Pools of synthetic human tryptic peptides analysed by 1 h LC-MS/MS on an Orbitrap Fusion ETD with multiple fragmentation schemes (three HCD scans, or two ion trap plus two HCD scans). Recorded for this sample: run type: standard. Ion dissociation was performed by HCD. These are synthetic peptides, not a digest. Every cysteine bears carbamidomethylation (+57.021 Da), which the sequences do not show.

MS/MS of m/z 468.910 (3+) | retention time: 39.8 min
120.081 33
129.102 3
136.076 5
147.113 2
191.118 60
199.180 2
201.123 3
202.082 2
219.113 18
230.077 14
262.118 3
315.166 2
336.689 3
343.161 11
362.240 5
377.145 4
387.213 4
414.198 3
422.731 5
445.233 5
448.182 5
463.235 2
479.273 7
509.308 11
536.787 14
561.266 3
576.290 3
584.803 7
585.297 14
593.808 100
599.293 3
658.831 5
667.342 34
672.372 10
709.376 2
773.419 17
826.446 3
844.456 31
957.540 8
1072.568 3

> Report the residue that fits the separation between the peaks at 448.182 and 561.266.
Measured gap 113.084 versus residue mass 113.084: a match to leucine or isoleucine (L/I).

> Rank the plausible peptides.
AFNDIATYFSKK (99%)

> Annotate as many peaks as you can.
- 147.113: y1
- 362.240: y3
- 509.308: y4
- 672.372: y5
- 336.689: y5 2+
- 773.419: y6
- 387.213: y6 2+
- 844.456: y7
- 422.731: y7 2+
- 957.540: y8
- 479.273: y8 2+
- 1072.568: y9
- 536.787: y9 2+
- 593.808: y10 2+
- 667.342: y11 2+
- 445.233: y11 3+
- 219.113: b2
- 448.182: b4
- 561.266: b5
- 129.102: y1-H2O
- 826.446: y7-H2O
- 584.803: y10-H2O 2+
- 585.297: y10-NH3 2+
- 658.831: y11-NH3 2+
- 191.118: a2
- 463.235: precursor-NH3 3+
- 202.082: internal-ND-CO
- 230.077: internal-ND
- 262.118: internal-FN
- 343.161: internal-NDI
- 377.145: internal-FND
- 414.198: internal-NDIA
- 120.081: immonium F
- 136.076: immonium Y